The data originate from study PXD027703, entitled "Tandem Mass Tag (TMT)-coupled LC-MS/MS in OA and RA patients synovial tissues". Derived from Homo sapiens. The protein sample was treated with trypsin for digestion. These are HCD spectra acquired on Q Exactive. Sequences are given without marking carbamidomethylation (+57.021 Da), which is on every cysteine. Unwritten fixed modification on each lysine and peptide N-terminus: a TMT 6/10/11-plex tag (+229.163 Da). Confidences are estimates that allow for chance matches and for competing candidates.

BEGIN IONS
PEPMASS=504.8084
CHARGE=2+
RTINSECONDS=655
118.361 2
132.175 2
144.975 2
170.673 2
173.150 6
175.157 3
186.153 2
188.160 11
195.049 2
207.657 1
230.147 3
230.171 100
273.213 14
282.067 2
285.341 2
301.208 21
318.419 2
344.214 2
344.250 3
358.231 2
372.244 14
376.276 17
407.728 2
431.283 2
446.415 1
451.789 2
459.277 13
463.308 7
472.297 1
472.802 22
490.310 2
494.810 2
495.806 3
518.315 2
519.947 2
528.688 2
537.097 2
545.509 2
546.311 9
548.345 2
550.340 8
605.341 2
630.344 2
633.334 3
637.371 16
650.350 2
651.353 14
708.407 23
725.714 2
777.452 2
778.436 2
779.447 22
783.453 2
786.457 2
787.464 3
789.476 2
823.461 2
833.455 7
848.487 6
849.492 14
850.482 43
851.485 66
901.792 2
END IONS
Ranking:
1. AASVYIR | 80%
2. another sequence or form | 20%
Measured neutral mass: 1007.602 Da
Fragment annotation:
ion	m/z
y4	550.340
y5	637.371
y6	708.407
b1	301.208
b2	372.244
b3	459.277
a1	273.213
a2	344.250
a3	431.283
parent-H2O++	495.806
cleaved tag	230.171